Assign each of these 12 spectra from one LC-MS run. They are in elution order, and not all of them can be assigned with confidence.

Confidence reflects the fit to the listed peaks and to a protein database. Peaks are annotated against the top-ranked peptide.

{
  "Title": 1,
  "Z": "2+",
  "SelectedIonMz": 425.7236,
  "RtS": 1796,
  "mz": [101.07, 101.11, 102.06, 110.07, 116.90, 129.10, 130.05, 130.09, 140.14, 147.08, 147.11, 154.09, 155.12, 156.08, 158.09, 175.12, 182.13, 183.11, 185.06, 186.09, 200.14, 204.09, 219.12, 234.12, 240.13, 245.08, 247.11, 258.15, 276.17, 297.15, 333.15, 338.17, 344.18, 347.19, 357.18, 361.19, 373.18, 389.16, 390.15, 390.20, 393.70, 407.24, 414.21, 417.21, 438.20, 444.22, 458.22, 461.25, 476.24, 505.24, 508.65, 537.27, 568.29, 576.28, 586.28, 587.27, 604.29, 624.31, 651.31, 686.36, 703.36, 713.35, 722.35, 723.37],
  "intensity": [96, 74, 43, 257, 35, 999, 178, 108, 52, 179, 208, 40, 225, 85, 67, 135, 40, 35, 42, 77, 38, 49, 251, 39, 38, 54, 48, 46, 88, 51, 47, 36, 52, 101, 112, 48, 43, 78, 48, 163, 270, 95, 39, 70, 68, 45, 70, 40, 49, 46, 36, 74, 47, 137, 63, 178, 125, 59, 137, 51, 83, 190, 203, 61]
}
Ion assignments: 147.08 [y1] | 390.20 [y3] | 537.27 [y4] | 651.31 [y5] | 722.35 [y6] | 200.14 [b2] | 461.25 [b4] | 130.05 [y1-NH3] | 245.08 [y2-NH3] | 182.13 [b2-H2O] | 183.11 [b2-NH3] | 297.15 [b3-NH3] | 444.22 [b4-NH3] | 686.36 [b6-H2O] | 344.18 [b6-NH3^2] | 101.11 [a1] | 417.21 [precursor-NH3^2] | 333.15 [int ANF] | 505.24 [int NFKD] | 101.07 [imm(Q)]
Assignment: KANFKDQ [99%]
Precursor mass error: -2.1 ppm; Protein's organism: Homo sapiens; Observed mass: 849.433 Da

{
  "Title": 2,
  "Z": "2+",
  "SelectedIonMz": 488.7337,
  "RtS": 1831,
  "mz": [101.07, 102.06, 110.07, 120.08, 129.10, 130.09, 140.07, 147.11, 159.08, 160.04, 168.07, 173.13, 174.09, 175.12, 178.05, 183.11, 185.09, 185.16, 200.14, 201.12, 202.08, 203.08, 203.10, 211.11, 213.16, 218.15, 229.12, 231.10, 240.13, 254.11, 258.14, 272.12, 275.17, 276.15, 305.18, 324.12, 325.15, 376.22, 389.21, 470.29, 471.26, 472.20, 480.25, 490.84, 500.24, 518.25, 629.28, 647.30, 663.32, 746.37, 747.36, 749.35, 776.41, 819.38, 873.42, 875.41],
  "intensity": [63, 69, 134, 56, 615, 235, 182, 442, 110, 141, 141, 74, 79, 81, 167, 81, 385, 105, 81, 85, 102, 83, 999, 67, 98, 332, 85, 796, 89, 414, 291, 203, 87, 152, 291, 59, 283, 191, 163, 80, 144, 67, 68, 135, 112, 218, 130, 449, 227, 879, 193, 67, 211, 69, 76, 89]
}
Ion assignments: 147.11 [y1] | 275.17 [y2] | 389.21 [y3] | 518.25 [y4] | 647.30 [y5] | 746.37 [y6] | 875.41 [y7] | 231.10 [b2] | 129.10 [y1-H2O] | 130.09 [y1-NH3] | 258.14 [y2-NH3] | 500.24 [y4-H2O] | 629.28 [y5-H2O] | 203.10 [a2] | 201.12 [int EV-CO] | 211.11 [int EV-H2O] | 229.12 [int EV] | 472.20 [int VEEN] | 101.07 [imm(Q)] | 102.06 [imm(E)]
Assignment: TEVEENQK [99%]
Precursor mass error: +2.0 ppm; Protein's organism: Homo sapiens; Observed mass: 975.453 Da

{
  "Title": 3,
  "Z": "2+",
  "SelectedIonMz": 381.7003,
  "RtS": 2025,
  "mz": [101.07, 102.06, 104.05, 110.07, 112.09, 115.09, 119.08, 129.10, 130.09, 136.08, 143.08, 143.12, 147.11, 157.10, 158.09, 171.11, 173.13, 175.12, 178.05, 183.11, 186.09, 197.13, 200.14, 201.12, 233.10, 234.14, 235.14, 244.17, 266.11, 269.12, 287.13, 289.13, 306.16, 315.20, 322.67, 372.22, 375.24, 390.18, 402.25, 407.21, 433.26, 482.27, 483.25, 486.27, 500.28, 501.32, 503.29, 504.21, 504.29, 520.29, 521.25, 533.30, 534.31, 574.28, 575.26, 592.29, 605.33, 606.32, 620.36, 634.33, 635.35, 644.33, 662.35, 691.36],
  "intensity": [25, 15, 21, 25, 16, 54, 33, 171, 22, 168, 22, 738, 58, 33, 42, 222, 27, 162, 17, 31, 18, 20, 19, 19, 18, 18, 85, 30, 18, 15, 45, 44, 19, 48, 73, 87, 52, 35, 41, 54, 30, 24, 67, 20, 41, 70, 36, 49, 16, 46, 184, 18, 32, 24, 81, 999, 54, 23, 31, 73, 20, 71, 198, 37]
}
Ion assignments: 175.12 [y1] | 306.16 [y2] | 407.21 [y3] | 521.25 [y4] | 592.29 [y5] | 691.36 [y6] | 171.11 [b2] | 158.09 [y1-NH3] | 289.13 [y2-NH3] | 390.18 [y3-NH3] | 574.28 [y5-H2O] | 575.26 [y5-NH3] | 143.12 [a2] | 186.09 [int AN] | 233.10 [int TM] | 269.12 [int ANT-H2O] | 287.13 [int ANT] | 104.05 [imm(M)] | 112.09 [imm(R-NH3)]
Assignment: AVANTMR [99%]
Precursor mass error: +0.8 ppm; Protein's organism: Homo sapiens; Observed mass: 761.386 Da

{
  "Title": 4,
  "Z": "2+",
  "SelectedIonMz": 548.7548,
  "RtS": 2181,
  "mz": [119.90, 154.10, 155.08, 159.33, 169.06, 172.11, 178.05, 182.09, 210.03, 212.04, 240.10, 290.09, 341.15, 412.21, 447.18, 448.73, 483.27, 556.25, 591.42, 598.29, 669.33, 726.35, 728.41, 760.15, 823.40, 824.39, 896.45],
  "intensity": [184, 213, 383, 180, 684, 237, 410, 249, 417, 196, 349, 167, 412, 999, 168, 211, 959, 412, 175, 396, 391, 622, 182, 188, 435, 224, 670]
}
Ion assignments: 483.27 [y5] | 598.29 [y6] | 669.33 [y7] | 726.35 [y8] | 823.40 [y9] | 412.21 [y9^2] | 169.06 [b2-H2O] | 155.08 [int PG] | 341.15 [int PGAD]
Assignment: EGSPGADGPPGR [90%]
Precursor mass error: +0.5 ppm; Protein's organism: Homo sapiens; Observed mass: 1095.495 Da

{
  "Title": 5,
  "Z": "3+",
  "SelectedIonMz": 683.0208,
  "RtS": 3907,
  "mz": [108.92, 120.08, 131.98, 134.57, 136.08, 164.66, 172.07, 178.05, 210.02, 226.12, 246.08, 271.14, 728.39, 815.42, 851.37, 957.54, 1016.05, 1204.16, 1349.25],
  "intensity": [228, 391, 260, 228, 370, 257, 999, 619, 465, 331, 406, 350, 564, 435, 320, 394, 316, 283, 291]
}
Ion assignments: 957.54 [y9] | 728.39 [y15^2] | 815.42 [y17^2] | 172.07 [b2] | 271.14 [b3] | 120.08 [imm(F)]
Assignment: GNVFSSPTAAGTPNKETAGLK [90%]
Precursor mass error: +1.2 ppm; Protein's organism: Homo sapiens; Observed mass: 2046.041 Da

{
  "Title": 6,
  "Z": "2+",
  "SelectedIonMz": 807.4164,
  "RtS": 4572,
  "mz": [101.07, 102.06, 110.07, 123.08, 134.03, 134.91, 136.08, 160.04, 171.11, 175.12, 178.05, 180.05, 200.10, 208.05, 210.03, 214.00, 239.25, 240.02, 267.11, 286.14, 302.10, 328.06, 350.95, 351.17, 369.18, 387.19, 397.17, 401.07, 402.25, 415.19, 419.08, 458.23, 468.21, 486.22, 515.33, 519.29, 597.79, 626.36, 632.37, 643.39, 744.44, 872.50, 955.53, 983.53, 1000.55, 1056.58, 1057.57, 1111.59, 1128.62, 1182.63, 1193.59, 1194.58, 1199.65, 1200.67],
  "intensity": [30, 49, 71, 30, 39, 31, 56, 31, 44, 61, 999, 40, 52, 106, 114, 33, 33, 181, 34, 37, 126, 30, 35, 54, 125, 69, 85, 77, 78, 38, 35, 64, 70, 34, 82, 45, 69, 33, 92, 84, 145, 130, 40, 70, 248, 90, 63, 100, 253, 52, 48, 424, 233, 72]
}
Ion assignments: 175.12 [y1] | 402.25 [y3] | 515.33 [y4] | 643.39 [y5] | 744.44 [y6] | 872.50 [y7] | 1000.55 [y8] | 1128.62 [y9] | 1199.65 [y10] | 302.10 [b3] | 415.19 [b4] | 486.22 [b5] | 626.36 [y5-NH3] | 983.53 [y8-NH3] | 1111.59 [y9-NH3] | 1182.63 [y10-NH3] | 397.17 [b4-H2O] | 468.21 [b5-H2O] | 1194.58 [b11-H2O] | 102.06 [a1] | 387.19 [a4] | 458.23 [a5] | 171.11 [int GL] | 200.10 [int AQ] | 286.14 [int DGL] | 101.07 [imm(Q)]
Assignment: EDGLAQQQTQLNLR [99%]
Precursor mass error: +0.8 ppm; Protein's organism: Homo sapiens; Observed mass: 1612.818 Da

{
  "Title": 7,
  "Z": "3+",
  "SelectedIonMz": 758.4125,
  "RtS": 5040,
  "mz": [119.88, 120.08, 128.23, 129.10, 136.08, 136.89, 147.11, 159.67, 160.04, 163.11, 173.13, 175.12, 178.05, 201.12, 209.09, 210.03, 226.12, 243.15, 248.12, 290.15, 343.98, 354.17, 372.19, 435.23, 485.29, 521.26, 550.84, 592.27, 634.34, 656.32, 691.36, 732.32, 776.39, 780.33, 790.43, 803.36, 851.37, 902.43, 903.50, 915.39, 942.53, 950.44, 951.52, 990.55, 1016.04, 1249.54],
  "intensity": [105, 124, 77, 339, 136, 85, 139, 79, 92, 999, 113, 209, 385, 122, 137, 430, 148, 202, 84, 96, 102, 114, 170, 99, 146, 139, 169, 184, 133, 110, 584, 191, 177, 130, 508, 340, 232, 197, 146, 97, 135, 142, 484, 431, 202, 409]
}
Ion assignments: 147.11 [y1] | 521.26 [y5] | 634.34 [y6] | 691.36 [y7] | 790.43 [y8] | 903.50 [y9] | 990.55 [y10] | 951.52 [y18^2] | 1016.04 [y19^2] | 243.15 [b2] | 372.19 [b3] | 129.10 [y1-H2O] | 942.53 [y18-H2O^2] | 226.12 [b2-NH3] | 354.17 [b3-H2O] | 136.08 [imm(Y)]
Assignment: NKEPRPPSYTISIVGLSGTEK [90%]
Precursor mass error: +4.1 ppm; Protein's organism: Homo sapiens; Observed mass: 2272.216 Da

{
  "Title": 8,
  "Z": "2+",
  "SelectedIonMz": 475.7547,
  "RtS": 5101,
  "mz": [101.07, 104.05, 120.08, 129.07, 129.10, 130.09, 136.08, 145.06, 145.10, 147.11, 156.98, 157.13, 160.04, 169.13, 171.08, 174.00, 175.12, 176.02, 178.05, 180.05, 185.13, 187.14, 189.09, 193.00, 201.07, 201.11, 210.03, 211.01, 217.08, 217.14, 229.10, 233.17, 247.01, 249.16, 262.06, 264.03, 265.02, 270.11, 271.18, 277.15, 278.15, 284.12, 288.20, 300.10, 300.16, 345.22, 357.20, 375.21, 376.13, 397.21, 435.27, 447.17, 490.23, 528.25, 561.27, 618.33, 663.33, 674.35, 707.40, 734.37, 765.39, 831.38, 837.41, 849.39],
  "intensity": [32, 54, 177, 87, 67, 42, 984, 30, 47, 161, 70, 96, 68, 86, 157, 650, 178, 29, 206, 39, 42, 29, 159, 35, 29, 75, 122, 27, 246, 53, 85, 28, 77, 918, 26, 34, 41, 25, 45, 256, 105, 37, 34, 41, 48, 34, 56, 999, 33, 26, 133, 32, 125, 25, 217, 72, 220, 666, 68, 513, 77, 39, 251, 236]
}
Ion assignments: 147.11 [y1] | 278.15 [y2] | 375.21 [y3] | 490.23 [y4] | 561.27 [y5] | 674.35 [y6] | 837.41 [y7] | 277.15 [b2] | 129.10 [y1-H2O] | 130.09 [y1-NH3] | 357.20 [y3-H2O] | 249.16 [a2] | 157.13 [int LA-CO] | 185.13 [int LA] | 201.11 [int PM-CO] | 229.10 [int PM] | 284.12 [int ADP] | 300.16 [int LAD] | 397.21 [int LADP] | 104.05 [imm(M)] | 136.08 [imm(Y)]
Assignment: LYLADPMK [99%]
Precursor mass error: +0.6 ppm; Protein's organism: Homo sapiens; Observed mass: 949.495 Da

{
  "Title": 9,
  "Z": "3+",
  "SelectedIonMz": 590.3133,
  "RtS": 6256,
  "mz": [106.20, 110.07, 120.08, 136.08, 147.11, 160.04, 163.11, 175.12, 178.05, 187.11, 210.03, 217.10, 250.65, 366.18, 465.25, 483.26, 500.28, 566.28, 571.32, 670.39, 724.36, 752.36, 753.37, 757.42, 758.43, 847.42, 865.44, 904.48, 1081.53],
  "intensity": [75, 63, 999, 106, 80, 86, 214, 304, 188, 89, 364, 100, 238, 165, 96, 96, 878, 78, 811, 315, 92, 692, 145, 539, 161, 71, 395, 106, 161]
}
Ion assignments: 175.12 [y1] | 500.28 [y4] | 250.65 [y4^2] | 571.32 [y5] | 670.39 [y6] | 757.42 [y7] | 904.48 [y8] | 366.18 [b3] | 465.25 [b4] | 752.36 [b7] | 865.44 [b8] | 483.26 [y4-NH3] | 847.42 [b8-H2O] | 1081.53 [b10-H2O] | 724.36 [a7] | 187.11 [int SV] | 110.07 [imm(H)] | 120.08 [imm(F)]
Assignment: IDHVTGEIFSVAPLDR [99%]
Precursor mass error: +1.4 ppm; Protein's organism: Homo sapiens; Observed mass: 1767.918 Da

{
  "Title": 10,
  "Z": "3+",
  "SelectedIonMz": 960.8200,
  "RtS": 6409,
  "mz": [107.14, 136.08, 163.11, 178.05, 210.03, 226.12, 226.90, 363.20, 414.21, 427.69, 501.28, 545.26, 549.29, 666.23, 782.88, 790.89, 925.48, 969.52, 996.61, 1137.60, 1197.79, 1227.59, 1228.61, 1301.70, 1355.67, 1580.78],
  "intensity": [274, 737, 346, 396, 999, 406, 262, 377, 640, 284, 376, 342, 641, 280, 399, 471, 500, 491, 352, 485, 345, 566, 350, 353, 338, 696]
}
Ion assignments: 363.20 [y3] | 549.29 [y5] | 925.48 [y8] | 1227.59 [y11] | 1355.67 [y12] | 1580.78 [y14] | 790.89 [y14^2] | 414.21 [b3] | 545.26 [b4] | 969.52 [b8] | 1137.60 [b10] | 226.12 [int PQ] | 136.08 [imm(Y)]
Assignment: YHLMPIITPAYPQQNSTYNVSVSTR [90%]
Precursor mass error: +3.7 ppm; Protein's organism: Homo sapiens; Observed mass: 2879.438 Da

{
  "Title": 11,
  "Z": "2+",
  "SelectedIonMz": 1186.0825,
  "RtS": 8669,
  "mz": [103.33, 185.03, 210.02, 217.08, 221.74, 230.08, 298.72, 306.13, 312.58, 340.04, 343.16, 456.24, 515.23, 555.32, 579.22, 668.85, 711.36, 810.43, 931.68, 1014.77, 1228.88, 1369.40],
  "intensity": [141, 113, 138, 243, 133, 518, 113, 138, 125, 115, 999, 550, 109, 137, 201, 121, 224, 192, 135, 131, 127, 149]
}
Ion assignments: 306.13 [y3] | 579.22 [y6] | 230.08 [b2] | 343.16 [b3] | 456.24 [b4] | 555.32 [b5] | 217.08 [int ES]
Assignment: DNLIVPILEEEVQNSVSGESEA [90%]
Precursor mass error: +2.8 ppm; Protein's organism: Homo sapiens; Observed mass: 2370.150 Da

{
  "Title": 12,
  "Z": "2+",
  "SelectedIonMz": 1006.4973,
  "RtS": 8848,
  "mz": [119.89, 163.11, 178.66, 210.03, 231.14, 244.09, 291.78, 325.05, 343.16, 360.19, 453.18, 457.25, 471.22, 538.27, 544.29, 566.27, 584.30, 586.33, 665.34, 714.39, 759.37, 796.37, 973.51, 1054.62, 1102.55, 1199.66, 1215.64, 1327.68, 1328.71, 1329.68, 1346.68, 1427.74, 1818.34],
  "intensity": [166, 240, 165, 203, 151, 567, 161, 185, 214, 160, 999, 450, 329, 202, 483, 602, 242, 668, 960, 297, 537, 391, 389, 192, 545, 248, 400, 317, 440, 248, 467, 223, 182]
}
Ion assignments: no assignments
Assignment: no reliable match
Observed mass: 2010.980 Da

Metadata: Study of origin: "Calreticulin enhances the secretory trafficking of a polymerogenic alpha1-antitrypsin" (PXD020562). Sample source (organism): Homo sapiens. Sample details: strain: Huh7.5; material: hepatoma cells; treatment: transfected with eYFP-ATZ; extract: GFP-Trap pull-down of eYFP-ATZ. Peptides were generated by digestion with trypsin. Fragmentation method: HCD.